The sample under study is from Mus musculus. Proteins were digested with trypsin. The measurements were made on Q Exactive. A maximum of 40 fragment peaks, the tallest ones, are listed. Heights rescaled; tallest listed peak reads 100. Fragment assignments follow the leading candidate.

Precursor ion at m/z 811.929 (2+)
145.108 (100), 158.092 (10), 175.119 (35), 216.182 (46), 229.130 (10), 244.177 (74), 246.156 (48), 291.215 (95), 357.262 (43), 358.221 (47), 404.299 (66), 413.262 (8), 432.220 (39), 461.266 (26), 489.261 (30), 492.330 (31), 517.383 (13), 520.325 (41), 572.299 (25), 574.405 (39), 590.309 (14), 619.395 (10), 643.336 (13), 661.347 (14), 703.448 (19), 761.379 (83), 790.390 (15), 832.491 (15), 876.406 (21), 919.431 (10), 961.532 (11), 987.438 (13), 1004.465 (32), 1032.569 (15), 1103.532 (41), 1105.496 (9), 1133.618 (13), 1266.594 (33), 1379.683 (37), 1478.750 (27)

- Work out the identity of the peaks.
  whole tag 145.11
y1-NH3 158.09
y1 175.12
a1 216.18
y2-NH3 229.13
b1 244.18
y2 246.16
b2 357.26
y4 432.22
a3 492.33
b3 520.33
b4 619.40
y7 761.38
y8 876.41
y9-NH3 987.44
y9 1004.47
y10 1103.53
y11 1266.59
y12 1379.68

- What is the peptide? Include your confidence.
  - [iTRAQ4plex]-VLYVQDSLEGEAR	secure, 99%

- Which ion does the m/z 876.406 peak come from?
  Ion: y8. m/z: 876.406. Corresponds to the last 8 residues (DSLEGEAR), charge 1+.

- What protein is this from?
  Prolyl endopeptidase (Prep, Q9QUR6), residues 99 to 111.

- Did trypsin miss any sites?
  Missed cleavages: none.